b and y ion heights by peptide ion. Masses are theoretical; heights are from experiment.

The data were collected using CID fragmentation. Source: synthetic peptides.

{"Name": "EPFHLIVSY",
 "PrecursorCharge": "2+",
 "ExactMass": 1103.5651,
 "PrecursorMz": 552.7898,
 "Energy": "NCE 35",
 "msms": [[182.081, 25, "y1"], [269.113, 100, "y2"], [368.182, 37, "y3"], [369.203, 4, "b6^2"], [462.253, 7, "b8^2"], [481.266, 1, "y4"], [737.398, 14, "b6"], [836.466, 26, "b7"], [923.499, 9, "b8"]]}

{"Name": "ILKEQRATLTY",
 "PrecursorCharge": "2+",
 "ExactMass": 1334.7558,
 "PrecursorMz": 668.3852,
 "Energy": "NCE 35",
 "msms": [[227.175, 7, "b2"], [283.129, 22, "y2"], [355.270, 3, "b3"], [384.740, 2, "b6^2"], [396.213, 3, "y3"], [420.259, 1, "b7^2"], [470.782, 10, "b8^2"], [484.313, 19, "b4"], [497.261, 3, "y4"], [527.324, 35, "b9^2"], [555.301, 100, "y9^2"], [568.298, 4, "y5"], [577.848, 100, "b10^2"], [612.372, 32, "b5"], [724.399, 12, "y6"], [768.473, 11, "b6"], [839.510, 12, "b7"], [852.457, 28, "y7"], [940.557, 19, "b8"], [981.500, 45, "y8"], [1053.641, 29, "b9"], [1109.595, 23, "y9"], [1154.689, 5, "b10"]]}

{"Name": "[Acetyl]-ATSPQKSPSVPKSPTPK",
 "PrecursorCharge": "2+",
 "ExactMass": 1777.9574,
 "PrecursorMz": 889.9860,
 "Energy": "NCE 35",
 "msms": [[302.135, 1, "b3"], [345.213, 2, "y3"], [442.266, 12, "y4"], [470.777, 4, "y9^2"], [527.246, 3, "b5"], [529.298, 14, "y5"], [562.819, 1, "y11^2"], [626.867, 8, "y12^2"], [655.341, 3, "b6"], [657.393, 2, "y6"], [669.357, 1, "b13^2"], [690.896, 1, "y13^2"], [717.883, 1, "b14^2"], [739.422, 47, "y14^2"], [742.373, 26, "b7"], [754.446, 100, "y7"], [768.407, 4, "b15^2"], [782.938, 10, "y15^2"], [816.933, 3, "b16^2"], [833.462, 14, "y16^2"], [839.426, 3, "b8"], [853.514, 5, "y8"], [926.458, 2, "b9"], [940.546, 5, "y9"], [1025.526, 18, "b10"], [1037.599, 66, "y10"], [1124.631, 57, "y11"], [1250.674, 9, "b12"], [1252.726, 11, "y12"], [1337.706, 7, "b13"], [1380.785, 2, "y13"], [1434.759, 1, "b14"], [1477.837, 5, "y14"], [1535.806, 4, "b15"], [1632.859, 2, "b16"]]}

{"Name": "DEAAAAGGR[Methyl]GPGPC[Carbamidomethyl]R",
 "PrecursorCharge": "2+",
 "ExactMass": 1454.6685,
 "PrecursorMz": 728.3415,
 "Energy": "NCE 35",
 "msms": [[245.077, 3, "b2"], [316.114, 4, "b3"], [387.151, 3, "b4"], [458.188, 2, "b5"], [484.233, 1, "b11^2"], [499.751, 1, "y10^2"], [529.225, 1, "b6"], [535.270, 1, "y11^2"], [570.788, 2, "y12^2"], [586.277, 6, "y5"], [606.307, 37, "y13^2"], [643.298, 15, "y6"], [670.828, 100, "y14^2"], [813.415, 4, "y7"], [870.406, 3, "b10"], [967.459, 3, "b11"], [1024.481, 2, "b12"], [1281.564, 2, "b14"]]}

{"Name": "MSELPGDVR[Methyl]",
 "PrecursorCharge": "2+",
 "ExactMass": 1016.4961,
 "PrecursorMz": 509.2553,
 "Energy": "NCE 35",
 "msms": [[189.135, 4, "y1"], [219.080, 7, "b2"], [279.156, 3, "y5^2"], [288.203, 13, "y2"], [348.122, 16, "b3"], [400.219, 2, "y7^2"], [443.735, 6, "y8^2"], [460.251, 3, "y4"], [461.206, 50, "b4"], [557.304, 100, "y5"], [558.259, 19, "b5"], [670.388, 11, "y6"], [730.308, 8, "b7"], [799.431, 12, "y7"], [829.376, 3, "b8"], [886.463, 6, "y8"]]}

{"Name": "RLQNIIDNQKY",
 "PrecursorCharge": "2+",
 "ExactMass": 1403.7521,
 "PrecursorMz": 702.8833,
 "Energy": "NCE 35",
 "msms": [[270.192, 3, "b2"], [310.176, 19, "y2"], [313.193, 1, "b5^2"], [369.735, 4, "b6^2"], [398.251, 10, "b3"], [438.235, 3, "y3"], [447.240, 2, "y7^2"], [484.270, 3, "b8^2"], [504.261, 15, "y8^2"], [512.294, 12, "b4"], [548.299, 12, "b9^2"], [552.278, 54, "y4"], [568.291, 4, "y9^2"], [612.346, 34, "b10^2"], [624.833, 2, "y10^2"], [625.378, 59, "b5"], [667.305, 32, "y5"], [738.462, 87, "b6"], [780.389, 10, "y6"], [853.489, 100, "b7"], [893.473, 5, "y7"], [967.532, 26, "b8"], [1007.516, 4, "y8"], [1095.591, 90, "b9"], [1135.574, 3, "y9"], [1223.686, 4, "b10"]]}

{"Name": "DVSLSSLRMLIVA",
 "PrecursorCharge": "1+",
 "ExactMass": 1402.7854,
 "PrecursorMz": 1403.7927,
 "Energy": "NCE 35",
 "msms": [[702.433, 2, "y6"], [815.517, 2, "y7"], [858.468, 7, "b8"], [902.549, 2, "y8"], [989.581, 4, "y9"], [1102.665, 6, "y10"], [1189.697, 4, "y11"], [1215.677, 9, "b11"], [1288.766, 100, "y12"], [1314.745, 22, "b12"]]}

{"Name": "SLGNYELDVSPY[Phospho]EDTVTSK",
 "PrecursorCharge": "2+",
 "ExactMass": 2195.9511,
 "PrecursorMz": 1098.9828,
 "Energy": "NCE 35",
 "msms": [[335.193, 3, "y3"], [434.261, 1, "y4"], [535.251, 3, "b5"], [650.336, 2, "y6"], [664.294, 2, "b6"], [767.340, 1, "y13^2"], [777.378, 2, "b7"], [779.378, 2, "y7"], [892.405, 6, "b8"], [913.393, 2, "y15^2"], [970.414, 1, "y16^2"], [991.473, 24, "b9"], [998.925, 4, "y17^2"], [1022.408, 2, "y8"], [1055.467, 2, "y18^2"], [1078.505, 11, "b10"], [1119.461, 37, "y9"], [1206.493, 100, "y10"], [1305.561, 14, "y11"], [1420.588, 20, "y12"], [1533.672, 11, "y13"], [1662.715, 3, "y14"], [1825.778, 1, "y15"], [1862.773, 4, "b16"]]}

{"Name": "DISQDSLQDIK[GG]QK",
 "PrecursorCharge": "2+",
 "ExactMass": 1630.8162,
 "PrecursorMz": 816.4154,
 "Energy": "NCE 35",
 "msms": [[275.171, 7, "y2"], [316.150, 4, "b3"], [437.243, 1, "y6^2"], [444.209, 6, "b4"], [493.785, 2, "y7^2"], [517.309, 87, "y3"], [537.301, 3, "y8^2"], [559.236, 8, "b5"], [594.815, 6, "y9^2"], [630.393, 41, "y4"], [646.268, 14, "b6"], [658.844, 16, "y10^2"], [679.333, 3, "b11^2"], [702.360, 100, "y11^2"], [743.363, 9, "b12^2"], [745.420, 58, "y5"], [758.902, 23, "y12^2"], [759.352, 73, "b7"], [873.479, 48, "y6"], [887.411, 16, "b8"], [986.563, 26, "y7"], [1002.437, 17, "b9"], [1073.595, 39, "y8"], [1115.521, 34, "b10"], [1188.622, 41, "y9"], [1316.680, 3, "y10"], [1357.659, 11, "b11"], [1403.713, 5, "y11"], [1485.718, 8, "b12"]]}

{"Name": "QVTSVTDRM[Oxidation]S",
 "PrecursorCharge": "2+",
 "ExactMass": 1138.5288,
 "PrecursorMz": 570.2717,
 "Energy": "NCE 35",
 "msms": [[228.134, 8, "b2"], [329.182, 5, "b3"], [409.186, 8, "y3"], [456.708, 13, "y8^2"], [515.282, 5, "b5"], [517.750, 29, "b9^2"], [524.213, 18, "y4"], [625.261, 100, "y5"], [724.329, 18, "y6"], [811.361, 24, "y7"], [912.409, 42, "y8"]]}

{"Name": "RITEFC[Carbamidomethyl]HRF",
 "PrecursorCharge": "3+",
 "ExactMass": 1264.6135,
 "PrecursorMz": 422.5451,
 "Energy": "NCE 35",
 "msms": [[135.600, 2, "b2^2"], [166.086, 30, "y1"], [230.127, 10, "y3^2"], [270.192, 7, "b2"], [310.142, 26, "y4^2"], [322.187, 20, "y2"], [324.179, 5, "b5^2"], [371.240, 15, "b3"], [383.676, 48, "y5^2"], [404.195, 33, "b6^2"], [459.246, 90, "y3"], [472.724, 13, "b7^2"], [498.721, 5, "y7^2"], [500.283, 100, "b4"], [550.775, 15, "b8^2"], [555.263, 3, "y8^2"], [619.277, 48, "y4"], [647.351, 34, "b5"], [766.345, 7, "y5"], [807.382, 7, "b6"]]}